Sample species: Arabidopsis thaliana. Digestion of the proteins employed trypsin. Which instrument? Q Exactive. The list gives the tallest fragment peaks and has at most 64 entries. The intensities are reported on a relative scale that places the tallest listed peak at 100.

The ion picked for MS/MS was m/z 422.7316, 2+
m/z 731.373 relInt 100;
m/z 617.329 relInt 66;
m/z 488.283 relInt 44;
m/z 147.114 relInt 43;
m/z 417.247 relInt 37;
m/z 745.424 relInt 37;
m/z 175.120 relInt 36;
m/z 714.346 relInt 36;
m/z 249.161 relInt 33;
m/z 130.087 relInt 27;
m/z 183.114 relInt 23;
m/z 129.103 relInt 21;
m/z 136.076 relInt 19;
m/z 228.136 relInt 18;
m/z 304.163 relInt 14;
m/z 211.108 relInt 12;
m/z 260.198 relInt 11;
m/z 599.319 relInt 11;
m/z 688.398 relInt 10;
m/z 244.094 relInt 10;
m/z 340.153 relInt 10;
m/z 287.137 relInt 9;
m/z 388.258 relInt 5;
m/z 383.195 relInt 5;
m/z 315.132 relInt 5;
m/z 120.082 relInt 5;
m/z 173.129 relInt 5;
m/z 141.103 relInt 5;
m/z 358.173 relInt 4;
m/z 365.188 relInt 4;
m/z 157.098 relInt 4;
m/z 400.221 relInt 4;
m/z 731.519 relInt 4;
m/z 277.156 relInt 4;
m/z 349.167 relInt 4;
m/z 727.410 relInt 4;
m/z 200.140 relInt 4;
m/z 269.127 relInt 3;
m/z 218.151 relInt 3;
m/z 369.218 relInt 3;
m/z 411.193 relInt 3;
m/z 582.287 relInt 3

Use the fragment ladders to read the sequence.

Precursor record: m/z 422.7316 | charge 2+ | neutral mass 843.449 Da.

y ions, from the C-terminus, starting at water plus a proton (19.018):
y1 175.120: +156.102 = R
y2 304.163: +129.043 = E
y3 417.247: +113.084 = L/I
y4 488.283: +71.036 = A
y5 617.329: +129.046 = E
y6 731.373: +114.044 = N
MH+ exceeds the last y ion by 113.08, corresponding to L/I

The peptide in the match is INEALER, at 843.445 Da by calculation. Note that the steps do not separate L from I.

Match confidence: 99%
Marked peaks: 175.120 y1, 200.140 a2, 211.108 b2-17, 228.136 b2, 244.094 internal-NE, 287.137 y2-17, 304.163 y2, 315.132 internal-NEA, 340.153 b3-17, 400.221 y3-17, 411.193 b4-17, 417.247 y3, 488.283 y4, 599.319 y5-18, 617.329 y5, 714.346 y6-17, 731.373 y6